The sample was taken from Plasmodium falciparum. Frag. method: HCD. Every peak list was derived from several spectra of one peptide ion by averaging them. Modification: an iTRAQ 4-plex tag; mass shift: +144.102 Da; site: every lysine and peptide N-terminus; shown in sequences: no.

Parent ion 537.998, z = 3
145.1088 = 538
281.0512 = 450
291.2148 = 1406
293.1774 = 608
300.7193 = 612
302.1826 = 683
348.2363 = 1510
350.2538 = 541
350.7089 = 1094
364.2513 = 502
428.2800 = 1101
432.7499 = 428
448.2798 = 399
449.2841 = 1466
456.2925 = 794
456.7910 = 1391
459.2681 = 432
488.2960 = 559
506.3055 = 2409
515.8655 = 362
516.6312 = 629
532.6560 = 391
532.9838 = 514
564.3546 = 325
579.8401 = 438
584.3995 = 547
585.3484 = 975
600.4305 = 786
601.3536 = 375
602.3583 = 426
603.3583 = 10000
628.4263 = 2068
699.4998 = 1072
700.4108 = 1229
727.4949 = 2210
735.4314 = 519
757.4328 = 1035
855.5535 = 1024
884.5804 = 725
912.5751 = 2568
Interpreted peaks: 291.2148 = y1 +K | 348.2363 = y2 +G | 449.2841 = y3 +T | 506.3055 = y4 +G | 603.3583 = y5 +P | 302.1826 = y5++ | 700.4108 = y6 +P | 350.7089 = y6++ | 757.4328 = y7 +G | 628.4263 = b4 | 727.4949 = b5 +V | 364.2513 = b5++ | 855.5535 = b6 +Q | 428.2800 = b6++ | 912.5751 = b7 +G | 456.7910 = b7++ | 488.2960 = y4-H2O | 585.3484 = y5-H2O | 293.1774 = y5-H2O++ | 448.2798 = b7-NH3++ | 600.4305 = a4 | 699.4998 = a5 | 884.5804 = a7 | 145.1088 = whole tag
Top candidate: RLTLVQGPPGTGK
Conf.: high
Could also be: none close
PTMs: only the fixed ones
Intensity explained: 83%